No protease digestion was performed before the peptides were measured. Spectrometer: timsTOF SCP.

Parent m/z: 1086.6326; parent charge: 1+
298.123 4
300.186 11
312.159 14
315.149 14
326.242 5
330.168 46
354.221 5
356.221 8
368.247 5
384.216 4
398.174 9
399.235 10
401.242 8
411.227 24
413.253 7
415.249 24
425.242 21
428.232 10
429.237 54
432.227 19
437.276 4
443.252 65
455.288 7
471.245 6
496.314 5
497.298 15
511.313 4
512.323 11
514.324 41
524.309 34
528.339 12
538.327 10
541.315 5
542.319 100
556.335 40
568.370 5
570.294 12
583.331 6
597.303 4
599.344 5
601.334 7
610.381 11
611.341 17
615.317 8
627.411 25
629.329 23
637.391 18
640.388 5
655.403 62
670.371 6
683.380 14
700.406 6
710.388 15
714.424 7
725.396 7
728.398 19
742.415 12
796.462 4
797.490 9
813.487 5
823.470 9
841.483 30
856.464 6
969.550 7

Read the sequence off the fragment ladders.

Neutral mass 1085.625 Da (precursor m/z 1086.6326, 1+).

The b series goes from the N-terminus, and its starting value is a proton (1.007):
b? 300.186: +299.179 = possibly L/I + W
b? 429.237: +129.051 = E
b? 542.319: +113.082 = L/I
b? 655.403: +113.084 = L/I
b? 841.483: +186.080 = W
b? 969.550: +128.067 = Q
MH+ less water exceeds the last b ion by 99.07, corresponding to V

Together the steps give (299.179 Da)ELLWQV, with each open stretch written as its mass. Mass does not tell L from I, so L stands for either.

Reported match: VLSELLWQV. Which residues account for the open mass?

299.179: VLS, 299.185 by calculation
Total: 1085.612 Da calculated, 1085.625 Da from the precursor.

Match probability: 99%
Explained peaks:
* 300.186 = b3
* 312.159 = internal-LSE-H2O
* 330.168 = internal-LSE
* 356.221 = internal-ELL
* 401.242 = a4
* 411.227 = b4-H2O
* 413.253 = internal-LLW
* 428.232 = internal-LWQ
* 429.237 = b4
* 432.227 = y3
* 443.252 = internal-LSEL
* 514.324 = a5
* 524.309 = b5-H2O
* 541.315 = internal-LLWQ
* 542.319 = b5
* 627.411 = a6
* 637.391 = b6-H2O
* 655.403 = b6
* 813.487 = a7
* 823.470 = b7-H2O
* 841.483 = b7
* 856.464 = y7-H2O
* 969.550 = b8